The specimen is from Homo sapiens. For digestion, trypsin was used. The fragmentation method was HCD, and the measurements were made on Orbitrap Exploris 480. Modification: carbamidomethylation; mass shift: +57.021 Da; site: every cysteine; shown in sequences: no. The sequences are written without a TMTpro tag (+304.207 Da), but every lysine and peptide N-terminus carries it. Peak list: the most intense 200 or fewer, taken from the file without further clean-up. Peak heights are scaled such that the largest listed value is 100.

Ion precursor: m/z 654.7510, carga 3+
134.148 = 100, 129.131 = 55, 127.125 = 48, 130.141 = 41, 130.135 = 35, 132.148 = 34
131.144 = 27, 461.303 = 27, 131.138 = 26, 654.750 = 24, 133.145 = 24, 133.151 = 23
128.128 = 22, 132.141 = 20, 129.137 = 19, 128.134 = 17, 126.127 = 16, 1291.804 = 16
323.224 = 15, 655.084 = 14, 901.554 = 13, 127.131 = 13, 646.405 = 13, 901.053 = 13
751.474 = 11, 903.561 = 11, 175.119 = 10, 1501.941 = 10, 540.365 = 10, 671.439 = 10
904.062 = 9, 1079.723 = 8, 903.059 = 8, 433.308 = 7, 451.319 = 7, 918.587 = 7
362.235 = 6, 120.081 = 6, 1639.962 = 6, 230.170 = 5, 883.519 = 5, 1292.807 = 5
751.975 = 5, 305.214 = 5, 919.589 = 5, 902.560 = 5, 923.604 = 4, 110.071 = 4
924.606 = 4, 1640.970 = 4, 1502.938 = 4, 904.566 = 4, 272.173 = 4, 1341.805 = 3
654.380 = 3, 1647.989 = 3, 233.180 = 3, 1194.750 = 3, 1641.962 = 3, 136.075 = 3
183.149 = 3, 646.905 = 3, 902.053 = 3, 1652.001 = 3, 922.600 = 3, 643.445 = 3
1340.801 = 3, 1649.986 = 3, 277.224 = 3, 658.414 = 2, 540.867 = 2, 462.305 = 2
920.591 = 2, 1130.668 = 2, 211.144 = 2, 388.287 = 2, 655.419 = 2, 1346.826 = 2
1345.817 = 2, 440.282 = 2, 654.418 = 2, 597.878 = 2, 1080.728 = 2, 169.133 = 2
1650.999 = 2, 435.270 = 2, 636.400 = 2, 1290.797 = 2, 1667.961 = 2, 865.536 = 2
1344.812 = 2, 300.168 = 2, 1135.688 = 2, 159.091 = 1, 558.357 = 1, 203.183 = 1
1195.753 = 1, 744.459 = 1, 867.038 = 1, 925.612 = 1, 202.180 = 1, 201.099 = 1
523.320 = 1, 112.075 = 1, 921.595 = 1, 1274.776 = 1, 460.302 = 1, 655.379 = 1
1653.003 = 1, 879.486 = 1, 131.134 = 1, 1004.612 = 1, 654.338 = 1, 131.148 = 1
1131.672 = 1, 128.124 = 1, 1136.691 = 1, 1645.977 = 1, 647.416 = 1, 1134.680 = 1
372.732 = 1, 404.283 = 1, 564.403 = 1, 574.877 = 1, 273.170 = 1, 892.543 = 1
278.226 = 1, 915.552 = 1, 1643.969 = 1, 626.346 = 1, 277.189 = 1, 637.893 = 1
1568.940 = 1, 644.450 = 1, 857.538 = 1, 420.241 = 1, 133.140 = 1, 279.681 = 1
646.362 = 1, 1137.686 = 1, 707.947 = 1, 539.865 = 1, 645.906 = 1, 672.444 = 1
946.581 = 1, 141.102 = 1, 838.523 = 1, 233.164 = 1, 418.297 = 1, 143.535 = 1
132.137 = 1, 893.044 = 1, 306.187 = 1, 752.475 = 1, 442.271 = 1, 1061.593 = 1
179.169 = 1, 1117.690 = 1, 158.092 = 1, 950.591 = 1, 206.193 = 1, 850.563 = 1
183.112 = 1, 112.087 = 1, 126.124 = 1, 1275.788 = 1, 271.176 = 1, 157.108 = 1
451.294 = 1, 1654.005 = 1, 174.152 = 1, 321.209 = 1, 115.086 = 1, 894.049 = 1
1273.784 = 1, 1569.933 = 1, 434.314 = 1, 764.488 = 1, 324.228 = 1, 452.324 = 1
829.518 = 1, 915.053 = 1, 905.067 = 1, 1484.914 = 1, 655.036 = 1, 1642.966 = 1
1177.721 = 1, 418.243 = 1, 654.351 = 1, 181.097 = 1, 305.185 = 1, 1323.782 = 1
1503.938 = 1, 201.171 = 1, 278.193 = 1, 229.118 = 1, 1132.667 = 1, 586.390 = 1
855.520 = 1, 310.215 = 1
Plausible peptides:
* GVPIPN(+0.98)KVIFIR, 99%
PTMs: deamidation on N6; Formula: C81[13C]14H158N18[15N]4O21; Error: -0.6 ppm; Share of listed intensity explained: 74%; Bonds covered: 10 of 11; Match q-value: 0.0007; From protein: Alpha-2-macroglobulin (A2M, P01023); Taxon: Homo sapiens; Residues whose order the peaks leave open: F10-I11
Peak labels: y1 = 175.119 | y3 = 435.270 | y6 = 1079.723 | y6++ = 540.365 | y7 = 1194.750 | y7++ = 597.878 | y8 = 1291.804 | y8++ = 646.405 | y10 = 1501.941 | y10++ = 751.474 | b1 = 362.235 | b2 = 461.303 | b3 = 558.357 | b4 = 671.439 | b6 = 883.519 | b7++ = 658.414 | b8++ = 707.947 | b9++ = 764.488 | y1-H2O = 157.108 | y1-NH3 = 158.092 | y2-NH3 = 271.176 | y3-NH3 = 418.243 | y7-NH3 = 1177.721 | y8-NH3 = 1274.776 | y8-NH3++ = 637.893 | y10-NH3 = 1484.914 | b10-NH3++ = 829.518 | a2 = 433.308 | a4 = 643.445 | a6 = 855.520 | precursor+++ = 654.750 | internal PI-CO = 183.149 | internal PI = 211.144 | internal PN(+0.98)KV = 744.459 | internal PN(+0.98)KVI = 857.538 | internal PN(+0.98)KVIF = 1004.612 | imm. R-NH3 = 112.087 | imm. F = 120.081 | intact tag = 305.214 | reporter ion = 126.124 | reporter ion = 126.127 | reporter ion = 127.125 | reporter ion = 127.131 | reporter ion = 128.124 | reporter ion = 128.128 | reporter ion = 128.134 | reporter ion = 129.131 | reporter ion = 129.137 | reporter ion = 130.135 | reporter ion = 130.141 | reporter ion = 131.134 | reporter ion = 131.138 | reporter ion = 131.144 | reporter ion = 131.148 | reporter ion = 132.137 | reporter ion = 132.141 | reporter ion = 132.148 | reporter ion = 133.140 | reporter ion = 133.145 | reporter ion = 133.151 | reporter ion = 134.148 | a2 isotope = 434.314 | b2 isotope = 462.305 | y6++ isotope = 540.867 | a4 isotope = 644.450 | y8++ isotope = 646.905 | precursor+++ isotope = 655.084 | precursor+++ 2nd isotope = 655.419 | b4 isotope = 672.444 | y10++ isotope = 751.975 | y10++ 2nd isotope = 752.475 | y6 isotope = 1080.728 | y7 isotope = 1195.753 | y8-NH3 isotope = 1275.788 | y8 isotope = 1292.807 | y10 isotope = 1502.938 | y10 2nd isotope = 1503.938